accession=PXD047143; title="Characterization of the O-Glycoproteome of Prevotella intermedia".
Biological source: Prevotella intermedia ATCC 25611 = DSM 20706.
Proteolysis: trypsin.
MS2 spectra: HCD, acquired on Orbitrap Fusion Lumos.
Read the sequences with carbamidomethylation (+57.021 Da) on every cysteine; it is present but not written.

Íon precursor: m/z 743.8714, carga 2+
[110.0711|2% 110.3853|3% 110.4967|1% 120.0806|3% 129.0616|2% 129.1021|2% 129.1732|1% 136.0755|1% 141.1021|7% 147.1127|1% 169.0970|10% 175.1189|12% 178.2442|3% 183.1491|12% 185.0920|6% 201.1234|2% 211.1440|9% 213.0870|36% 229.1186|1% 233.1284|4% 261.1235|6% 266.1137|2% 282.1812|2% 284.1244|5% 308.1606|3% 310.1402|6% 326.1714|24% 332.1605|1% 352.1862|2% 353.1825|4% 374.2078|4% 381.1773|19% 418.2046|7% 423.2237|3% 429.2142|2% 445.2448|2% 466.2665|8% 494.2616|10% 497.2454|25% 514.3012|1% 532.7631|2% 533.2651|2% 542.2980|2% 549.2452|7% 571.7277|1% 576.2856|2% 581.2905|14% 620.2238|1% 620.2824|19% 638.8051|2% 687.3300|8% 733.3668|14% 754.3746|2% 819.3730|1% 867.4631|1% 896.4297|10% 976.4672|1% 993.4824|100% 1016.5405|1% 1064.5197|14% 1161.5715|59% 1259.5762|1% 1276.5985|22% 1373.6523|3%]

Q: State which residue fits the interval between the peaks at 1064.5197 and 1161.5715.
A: A gap of 97.0518 fits proline (P), residue mass 97.0528.

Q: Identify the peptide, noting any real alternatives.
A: LPDPAPYIAMGADR
Probability: 0.99
Other possibilities: none

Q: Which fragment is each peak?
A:
m/z 136.08: Imm-Y
m/z 141.10: int. PA-CO
m/z 169.10: int. PA
m/z 175.12: y(1)
m/z 183.15: a(2)
m/z 185.09: int. PD-CO
m/z 211.14: b(2)
m/z 213.09: int. PD
m/z 233.13: int. PY-CO
m/z 261.12: int. PY
m/z 284.12: int. DPA
m/z 308.16: b(3)-H2O
m/z 310.14: int. PDP
m/z 326.17: b(3)
m/z 332.16: int. APY
m/z 374.21: int. PYI
m/z 381.18: int. PDPA
m/z 418.20: y(4)
m/z 423.22: b(4)
m/z 429.21: int. PAPY
m/z 445.24: int. APYI
m/z 466.27: a(5)
m/z 494.26: b(5)
m/z 497.25: y(9)^2
m/z 532.76: y(10)^2
m/z 533.27: y(10)^2 13C
m/z 542.30: int. PAPYI
m/z 549.25: y(5)
m/z 576.29: int. PYIAM
m/z 581.29: y(11)^2
m/z 620.28: y(6)
m/z 638.81: y(12)^2
m/z 687.33: y(13)^2
m/z 733.37: y(7)
m/z 754.37: b(7)
m/z 867.46: b(8)
m/z 896.43: y(8)
m/z 993.48: y(9)
m/z 1064.52: y(10)
m/z 1161.57: y(11)
m/z 1259.58: y(12)-NH3
m/z 1276.60: y(12)
m/z 1373.65: y(13)

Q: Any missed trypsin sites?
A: There are none.